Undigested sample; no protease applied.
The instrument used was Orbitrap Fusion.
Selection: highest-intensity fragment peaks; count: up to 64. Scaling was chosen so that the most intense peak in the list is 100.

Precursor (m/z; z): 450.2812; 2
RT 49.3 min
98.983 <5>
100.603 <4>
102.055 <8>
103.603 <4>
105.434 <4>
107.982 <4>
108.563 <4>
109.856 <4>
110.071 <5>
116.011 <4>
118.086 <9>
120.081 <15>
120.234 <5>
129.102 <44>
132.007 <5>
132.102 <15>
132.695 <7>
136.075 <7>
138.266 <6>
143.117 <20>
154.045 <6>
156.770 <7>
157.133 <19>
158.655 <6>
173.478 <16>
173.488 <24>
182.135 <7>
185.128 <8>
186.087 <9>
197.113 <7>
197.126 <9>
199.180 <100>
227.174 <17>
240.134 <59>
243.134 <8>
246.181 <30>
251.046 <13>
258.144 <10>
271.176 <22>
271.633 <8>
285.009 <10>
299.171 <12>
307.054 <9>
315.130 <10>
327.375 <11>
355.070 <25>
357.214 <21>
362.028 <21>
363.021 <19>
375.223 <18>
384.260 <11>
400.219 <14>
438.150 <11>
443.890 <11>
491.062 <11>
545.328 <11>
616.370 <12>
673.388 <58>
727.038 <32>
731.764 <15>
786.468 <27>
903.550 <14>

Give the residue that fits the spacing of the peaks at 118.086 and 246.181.
Between the peaks lies a gap of 128.095, matching lysine (K), for which the residue mass is 128.095.

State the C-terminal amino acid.
The residue is valine (V).

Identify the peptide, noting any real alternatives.
LLGAGIEKV
Estimated probability: 98%

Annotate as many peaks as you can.
mz,ion
199.18,a2
673.39,y7
246.18,y2
786.47,y8
357.21,y3-H2O
375.22,y3
227.17,b2
616.37,y6
299.17,int(LGAG)
545.33,y5
118.09,y1
186.09,int(GAG)
102.06,Imm-E